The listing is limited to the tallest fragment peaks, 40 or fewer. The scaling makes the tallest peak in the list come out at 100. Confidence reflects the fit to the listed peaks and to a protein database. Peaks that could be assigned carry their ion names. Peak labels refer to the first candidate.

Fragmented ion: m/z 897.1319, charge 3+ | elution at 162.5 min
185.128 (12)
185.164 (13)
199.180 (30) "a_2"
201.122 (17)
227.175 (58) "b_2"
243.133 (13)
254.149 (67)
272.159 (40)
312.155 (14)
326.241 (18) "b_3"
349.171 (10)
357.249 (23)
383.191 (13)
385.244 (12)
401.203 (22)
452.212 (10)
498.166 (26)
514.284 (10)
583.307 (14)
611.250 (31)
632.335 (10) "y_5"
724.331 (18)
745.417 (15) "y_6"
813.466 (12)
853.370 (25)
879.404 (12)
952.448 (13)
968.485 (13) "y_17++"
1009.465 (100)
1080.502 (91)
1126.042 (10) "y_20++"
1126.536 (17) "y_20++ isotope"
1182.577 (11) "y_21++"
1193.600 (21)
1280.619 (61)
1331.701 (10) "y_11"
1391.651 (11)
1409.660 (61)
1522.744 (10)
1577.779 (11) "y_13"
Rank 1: ILVLDEATASVDMETDKIIQDTIR
How sure: 90%
Competing matches: none found
Modified residues: none | Precursor error: -5.7 ppm | Cleavages seen: 8 of 23 | Source protein: Bile pigment transporter 1 (BPT1, P14772) | Taxon: Saccharomyces cerevisiae | Residues the ladder does not order: D5-A7, T8-V11, D12-M13, E14-I18, Q20-R24

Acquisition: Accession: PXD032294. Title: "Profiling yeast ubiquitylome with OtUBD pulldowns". Sample from Saccharomyces cerevisiae. Cleavage enzyme: trypsin. MS instrument: Q Exactive.